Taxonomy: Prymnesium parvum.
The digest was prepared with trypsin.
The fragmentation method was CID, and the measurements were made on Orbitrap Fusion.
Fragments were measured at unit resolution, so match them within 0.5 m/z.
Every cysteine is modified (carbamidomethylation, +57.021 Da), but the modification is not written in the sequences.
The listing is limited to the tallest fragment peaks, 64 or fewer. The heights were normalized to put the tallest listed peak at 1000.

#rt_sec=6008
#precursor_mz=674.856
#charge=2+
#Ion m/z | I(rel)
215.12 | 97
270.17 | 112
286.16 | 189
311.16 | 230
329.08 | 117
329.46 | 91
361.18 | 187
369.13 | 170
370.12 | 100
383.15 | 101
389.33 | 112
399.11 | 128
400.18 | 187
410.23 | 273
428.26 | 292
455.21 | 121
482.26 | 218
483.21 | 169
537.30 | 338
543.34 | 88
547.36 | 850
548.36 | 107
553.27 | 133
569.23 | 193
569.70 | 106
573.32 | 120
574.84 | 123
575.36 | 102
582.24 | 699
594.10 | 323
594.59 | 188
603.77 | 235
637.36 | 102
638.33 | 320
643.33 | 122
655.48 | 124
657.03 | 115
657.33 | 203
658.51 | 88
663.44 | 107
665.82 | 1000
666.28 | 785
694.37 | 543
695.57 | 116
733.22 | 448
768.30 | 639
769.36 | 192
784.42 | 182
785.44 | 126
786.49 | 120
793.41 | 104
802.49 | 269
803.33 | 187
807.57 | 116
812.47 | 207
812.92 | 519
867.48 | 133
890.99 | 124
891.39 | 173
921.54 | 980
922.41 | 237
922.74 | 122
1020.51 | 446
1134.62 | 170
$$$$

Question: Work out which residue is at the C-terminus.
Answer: K, that is, lysine.

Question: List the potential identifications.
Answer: GGTLVNLFGEVDK (confidence 99%)

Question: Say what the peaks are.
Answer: {"parent-H2O++": 665.82, "y8": 921.54, "y5": 547.36, "y6": 694.37, "y9": 1020.51, "b5": 428.26, "b5-H2O": 410.23, "b8": 802.49, "y8 13C": 922.41, "b4-H2O": 311.16, "y3": 361.18, "b8-H2O": 784.42, "b7": 655.48, "b4": 329.08, "y7": 807.57, "y5 13C": 548.36, "b7-H2O": 637.36}

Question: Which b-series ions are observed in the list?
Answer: b4, b5, b7 and b8.

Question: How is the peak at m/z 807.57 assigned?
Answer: What appears at m/z 807.57 is y7, namely the last 7 residues (LFGEVDK), charge 1+.

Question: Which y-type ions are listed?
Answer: y3, y5, y6, y7, y8 and y9.

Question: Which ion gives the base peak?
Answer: m/z 665.82: parent-H2O++, the whole peptide after loss of water.